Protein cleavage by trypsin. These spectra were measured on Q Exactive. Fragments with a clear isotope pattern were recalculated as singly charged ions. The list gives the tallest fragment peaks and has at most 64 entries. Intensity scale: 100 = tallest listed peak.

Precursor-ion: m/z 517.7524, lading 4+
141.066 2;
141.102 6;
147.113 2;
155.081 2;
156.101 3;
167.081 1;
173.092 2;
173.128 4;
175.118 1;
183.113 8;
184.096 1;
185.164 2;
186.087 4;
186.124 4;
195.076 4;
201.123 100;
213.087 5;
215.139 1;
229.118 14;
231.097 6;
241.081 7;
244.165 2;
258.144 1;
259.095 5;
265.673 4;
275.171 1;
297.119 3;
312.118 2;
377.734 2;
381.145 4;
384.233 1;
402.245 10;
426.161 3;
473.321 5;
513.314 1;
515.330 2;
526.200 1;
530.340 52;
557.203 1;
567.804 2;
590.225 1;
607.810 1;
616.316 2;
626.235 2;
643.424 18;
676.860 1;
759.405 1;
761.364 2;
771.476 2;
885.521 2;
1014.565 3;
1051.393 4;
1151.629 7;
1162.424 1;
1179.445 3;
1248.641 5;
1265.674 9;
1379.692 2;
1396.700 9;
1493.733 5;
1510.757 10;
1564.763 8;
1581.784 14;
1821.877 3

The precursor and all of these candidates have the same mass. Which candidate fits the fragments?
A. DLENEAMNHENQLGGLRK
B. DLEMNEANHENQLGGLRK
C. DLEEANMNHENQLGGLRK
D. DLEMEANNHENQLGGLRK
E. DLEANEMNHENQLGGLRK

Choice C (DLEEANMNHENQLGGLRK).

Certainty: 0.99
Ion assignments: 147.11 -> y1, 186.09 -> int. AN, 201.12 -> a2, 229.12 -> b2, 265.67 -> y5++, 377.73 -> y7-NH3++, 384.23 -> int. GGLR, 473.32 -> y4, 513.31 -> y5-NH3, 530.34 -> y5, 567.80 -> y10-NH3++, 643.42 -> y6, 771.48 -> y7, 885.52 -> y8, 1014.57 -> y9, 1151.63 -> y10, 1248.64 -> y11-NH3, 1265.67 -> y11, 1379.69 -> y12-NH3, 1396.70 -> y12, 1493.73 -> y13-NH3, 1510.76 -> y13, 1564.76 -> y14-NH3, 1581.78 -> y14, 1821.88 -> y16-H2O